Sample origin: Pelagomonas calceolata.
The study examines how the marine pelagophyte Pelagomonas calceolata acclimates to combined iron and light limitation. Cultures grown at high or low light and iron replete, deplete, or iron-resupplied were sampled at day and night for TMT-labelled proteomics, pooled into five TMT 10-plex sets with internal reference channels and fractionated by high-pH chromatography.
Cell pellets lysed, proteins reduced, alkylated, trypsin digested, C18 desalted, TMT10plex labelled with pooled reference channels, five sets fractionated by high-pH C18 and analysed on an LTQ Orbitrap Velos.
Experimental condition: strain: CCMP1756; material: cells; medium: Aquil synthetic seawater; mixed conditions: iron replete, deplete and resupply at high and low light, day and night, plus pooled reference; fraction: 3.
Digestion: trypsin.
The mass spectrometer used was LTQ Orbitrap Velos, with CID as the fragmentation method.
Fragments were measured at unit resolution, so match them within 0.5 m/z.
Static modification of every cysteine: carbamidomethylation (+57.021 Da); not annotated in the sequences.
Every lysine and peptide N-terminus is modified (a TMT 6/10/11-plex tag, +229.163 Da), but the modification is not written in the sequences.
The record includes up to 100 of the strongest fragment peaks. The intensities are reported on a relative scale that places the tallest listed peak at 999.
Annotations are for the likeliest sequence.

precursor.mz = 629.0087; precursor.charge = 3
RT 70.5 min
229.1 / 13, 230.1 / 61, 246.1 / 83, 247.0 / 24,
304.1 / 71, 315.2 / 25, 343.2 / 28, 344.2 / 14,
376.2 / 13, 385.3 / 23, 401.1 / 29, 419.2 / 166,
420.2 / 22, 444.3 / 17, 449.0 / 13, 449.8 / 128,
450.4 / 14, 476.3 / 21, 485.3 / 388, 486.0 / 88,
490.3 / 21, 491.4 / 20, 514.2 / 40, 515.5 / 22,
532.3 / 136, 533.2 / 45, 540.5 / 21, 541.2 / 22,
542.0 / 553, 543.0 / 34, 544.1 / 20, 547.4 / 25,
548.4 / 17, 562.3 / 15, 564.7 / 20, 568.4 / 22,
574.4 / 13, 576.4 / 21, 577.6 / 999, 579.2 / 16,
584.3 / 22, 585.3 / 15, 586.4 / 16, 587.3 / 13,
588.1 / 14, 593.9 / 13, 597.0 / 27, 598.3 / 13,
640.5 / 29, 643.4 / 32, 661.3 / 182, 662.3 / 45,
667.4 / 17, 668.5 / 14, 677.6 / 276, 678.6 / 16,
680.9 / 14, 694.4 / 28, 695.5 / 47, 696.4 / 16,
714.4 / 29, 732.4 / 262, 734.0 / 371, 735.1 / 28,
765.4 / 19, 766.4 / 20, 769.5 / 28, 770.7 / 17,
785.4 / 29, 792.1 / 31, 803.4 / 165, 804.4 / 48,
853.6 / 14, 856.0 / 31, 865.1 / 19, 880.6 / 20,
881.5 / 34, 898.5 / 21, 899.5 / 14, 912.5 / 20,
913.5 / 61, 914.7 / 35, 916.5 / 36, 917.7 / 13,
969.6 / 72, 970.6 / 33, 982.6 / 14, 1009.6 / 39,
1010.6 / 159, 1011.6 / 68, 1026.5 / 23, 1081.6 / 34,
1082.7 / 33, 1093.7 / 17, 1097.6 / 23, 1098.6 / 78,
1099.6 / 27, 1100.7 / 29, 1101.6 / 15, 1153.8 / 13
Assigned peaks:
* 304.1 = y(2)
* 343.2 = b(1)
* 419.2 = y(3)
* 420.2 = y(3) 13C
* 449.8 = y(8)-H2O++ or b(6)++
* 485.3 = b(7)++
* 532.3 = y(4)
* 533.2 = y(4) 13C
* 542.0 = b(8)++
* 577.6 = b(9)++
* 640.5 = b(4)
* 643.4 = y(5)-H2O
* 661.3 = y(5)
* 662.3 = y(5) 13C
* 677.6 = b(11)++
* 714.4 = y(6)-H2O
* 732.4 = y(6)
* 734.0 = b(12)++
* 769.5 = b(5)
* 785.4 = y(7)-H2O
* 803.4 = y(7)
* 804.4 = y(7) 13C
* 856.0 = b(14)++
* 898.5 = b(6)
* 899.5 = b(6) 13C
* 916.5 = y(8)
* 917.7 = y(8) 13C
* 969.6 = b(7)
* 970.6 = b(7) 13C
Suggested sequence: LTPVEEALAAELDER (99%)
PTMs: only the fixed ones; Monoisotopic mass: 1884.0043 Da; Mass error: -0.0 ppm; Explained intensity: 68%; Observed mass: 1884.004 Da; Residues the ladder does not order: T2-V4